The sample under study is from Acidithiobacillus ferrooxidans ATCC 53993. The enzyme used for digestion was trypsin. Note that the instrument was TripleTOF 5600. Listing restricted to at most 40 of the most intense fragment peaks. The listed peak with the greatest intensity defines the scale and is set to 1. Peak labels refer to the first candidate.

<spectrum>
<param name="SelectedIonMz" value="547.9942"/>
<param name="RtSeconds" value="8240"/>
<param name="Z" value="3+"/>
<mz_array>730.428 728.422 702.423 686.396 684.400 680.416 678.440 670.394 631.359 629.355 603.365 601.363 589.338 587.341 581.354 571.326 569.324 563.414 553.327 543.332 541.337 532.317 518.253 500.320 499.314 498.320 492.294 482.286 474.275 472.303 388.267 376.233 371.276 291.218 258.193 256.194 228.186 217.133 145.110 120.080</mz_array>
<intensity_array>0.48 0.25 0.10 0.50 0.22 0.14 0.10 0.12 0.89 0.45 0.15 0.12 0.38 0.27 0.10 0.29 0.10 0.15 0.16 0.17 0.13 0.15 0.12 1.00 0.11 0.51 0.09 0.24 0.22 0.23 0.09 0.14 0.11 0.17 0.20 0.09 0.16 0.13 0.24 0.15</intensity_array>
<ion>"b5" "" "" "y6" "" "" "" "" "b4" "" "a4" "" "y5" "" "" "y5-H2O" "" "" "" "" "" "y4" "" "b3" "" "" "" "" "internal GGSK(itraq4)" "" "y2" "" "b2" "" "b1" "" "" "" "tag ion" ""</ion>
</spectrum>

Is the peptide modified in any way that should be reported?
Yes, specifically an iTRAQ 4-plex tag on the N-terminus and an iTRAQ 4-plex tag on K12.

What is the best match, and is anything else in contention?
(itraq4)-LLEMVILPGGSK(itraq4)P
Match confidence: 99%

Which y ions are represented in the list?
y2, y4, y5 and y6.

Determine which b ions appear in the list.
b1, b2, b3, b4 and b5.

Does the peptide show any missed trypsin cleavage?
None present.